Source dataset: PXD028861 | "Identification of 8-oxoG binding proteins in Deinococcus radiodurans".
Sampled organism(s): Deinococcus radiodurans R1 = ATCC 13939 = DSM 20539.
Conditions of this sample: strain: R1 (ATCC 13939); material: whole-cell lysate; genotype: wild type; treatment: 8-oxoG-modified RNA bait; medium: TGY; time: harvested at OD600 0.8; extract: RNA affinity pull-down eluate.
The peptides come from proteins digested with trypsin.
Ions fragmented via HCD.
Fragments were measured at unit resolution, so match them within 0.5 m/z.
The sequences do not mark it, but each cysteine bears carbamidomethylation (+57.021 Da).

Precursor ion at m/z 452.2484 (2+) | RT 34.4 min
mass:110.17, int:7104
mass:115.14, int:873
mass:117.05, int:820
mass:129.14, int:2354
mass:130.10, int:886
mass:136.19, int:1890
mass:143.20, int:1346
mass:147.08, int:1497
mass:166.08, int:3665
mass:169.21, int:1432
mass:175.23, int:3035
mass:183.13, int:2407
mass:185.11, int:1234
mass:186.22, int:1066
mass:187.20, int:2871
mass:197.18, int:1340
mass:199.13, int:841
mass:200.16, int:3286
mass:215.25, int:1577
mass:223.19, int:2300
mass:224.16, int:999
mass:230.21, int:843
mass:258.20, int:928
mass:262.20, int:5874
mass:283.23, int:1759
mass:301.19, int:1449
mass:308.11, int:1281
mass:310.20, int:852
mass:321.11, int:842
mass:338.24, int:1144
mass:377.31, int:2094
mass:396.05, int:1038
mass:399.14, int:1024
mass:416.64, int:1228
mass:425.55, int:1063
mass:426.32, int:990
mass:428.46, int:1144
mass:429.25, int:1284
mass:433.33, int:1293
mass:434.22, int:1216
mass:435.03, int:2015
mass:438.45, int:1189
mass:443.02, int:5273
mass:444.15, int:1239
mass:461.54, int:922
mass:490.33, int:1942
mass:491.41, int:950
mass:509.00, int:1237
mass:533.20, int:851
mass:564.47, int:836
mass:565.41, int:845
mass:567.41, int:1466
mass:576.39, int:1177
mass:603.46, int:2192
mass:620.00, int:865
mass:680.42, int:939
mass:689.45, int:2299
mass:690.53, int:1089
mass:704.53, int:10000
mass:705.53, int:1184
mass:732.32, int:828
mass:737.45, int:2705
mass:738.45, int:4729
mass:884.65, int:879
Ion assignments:
m/z 704.53: y6
m/z 262.20: y2
m/z 443.02: prec-H2O++
m/z 200.16: b2
m/z 175.23: y1
m/z 183.13: b2-NH3
m/z 603.46: y5
m/z 377.31: y3
m/z 490.33: y4
m/z 283.23: b3-H2O
m/z 301.19: b3
m/z 705.53: y6 iso1
Candidate peptides: {"AQTLLDSR": "almost certain"}
Chemical formula: C37H66N12O14 | Precursor error: +0.1 ppm | Share of listed intensity explained: 34% | Backbone bonds with an ion: 6 of 7 | Organism: Deinococcus radiodurans | Observed mass: 902.482 Da | Order not fixed by the main ion series: A1-Q2